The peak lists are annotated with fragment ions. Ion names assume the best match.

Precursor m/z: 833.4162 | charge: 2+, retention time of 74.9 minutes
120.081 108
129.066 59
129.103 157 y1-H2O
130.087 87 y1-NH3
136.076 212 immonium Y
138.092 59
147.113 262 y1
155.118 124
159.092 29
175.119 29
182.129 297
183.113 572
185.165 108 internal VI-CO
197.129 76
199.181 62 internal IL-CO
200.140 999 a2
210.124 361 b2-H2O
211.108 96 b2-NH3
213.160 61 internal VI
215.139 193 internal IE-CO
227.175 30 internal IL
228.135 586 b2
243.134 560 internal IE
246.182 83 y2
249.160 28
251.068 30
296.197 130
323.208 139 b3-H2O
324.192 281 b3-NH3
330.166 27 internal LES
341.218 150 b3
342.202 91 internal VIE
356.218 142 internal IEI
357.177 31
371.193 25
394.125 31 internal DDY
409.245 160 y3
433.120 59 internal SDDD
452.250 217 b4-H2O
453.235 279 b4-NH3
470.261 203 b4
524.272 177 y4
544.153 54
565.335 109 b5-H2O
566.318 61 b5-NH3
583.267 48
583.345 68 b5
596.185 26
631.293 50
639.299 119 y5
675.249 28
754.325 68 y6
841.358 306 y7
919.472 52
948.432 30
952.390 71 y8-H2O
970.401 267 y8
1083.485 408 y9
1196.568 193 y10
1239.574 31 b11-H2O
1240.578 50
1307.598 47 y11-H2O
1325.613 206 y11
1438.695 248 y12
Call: QVIEILESDDDYVK 0.99
Backbone bonds with an ion: 12 of 13
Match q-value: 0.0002
Neutral mass: 1664.818 Da
Order not fixed by the main ion series: Q1-V2

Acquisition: The sample was digested using trypsin. Tandem mass spectra were obtained on Q Exactive.